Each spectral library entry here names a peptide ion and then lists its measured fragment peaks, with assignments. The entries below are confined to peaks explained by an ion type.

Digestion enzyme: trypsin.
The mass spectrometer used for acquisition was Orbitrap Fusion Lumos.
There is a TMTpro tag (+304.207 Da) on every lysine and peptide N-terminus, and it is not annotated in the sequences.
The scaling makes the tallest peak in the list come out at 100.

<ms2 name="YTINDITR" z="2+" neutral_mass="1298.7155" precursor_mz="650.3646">
<peak_mz>175.119 259.140 305.214 389.250 440.283 468.277 569.327 682.410 832.450 911.478</peak_mz>
<height>50 20 42 100 14 56 18 15 18 58</height>
<ion>"y(1)" "y(2)-NH3" "intact tag" "y(3)" "a(1)" "b(1)" "b(2)" "b(3)" "y(7)" "b(5)"</ion>
</ms2>
Match confidence: 95%

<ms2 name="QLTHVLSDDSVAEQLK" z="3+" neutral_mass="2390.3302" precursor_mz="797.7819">
<peak_mz>110.071 383.730 392.735 433.273 442.270 451.320 498.811 533.322 542.328 546.357 564.404 599.841 629.395 647.405 657.354 675.436 691.865 692.457 700.871 741.398 741.899 784.463 785.924 786.420 803.493 821.505 850.444 883.532 892.542 996.616</peak_mz>
<height>20 29 100 13 68 72 28 8 12 15 43 18 13 48 38 13 54 25 37 17 22 27 12 15 7 25 9 17 41 7</height>
<ion>"imm(H)" "b(4)-H2O++" "b(4)++" "b(1)" "b(5)++" "y(1)" "b(6)++" "b(7)-H2O++" "b(7)++" "b(2)" "y(2)" "b(8)++" "b(3)-H2O" "b(3)" "b(9)++" "y(3)-NH3" "b(10)-H2O++" "y(3)" "b(10)++" "b(11)-H2O++" "b(11)-H2O++ isotope" "b(4)" "b(12)++" "b(12)++ isotope" "y(4)-H2O" "y(4)" "b(13)++" "b(5)" "y(5)" "b(6)"</ion>
</ms2>
Match confidence: 99%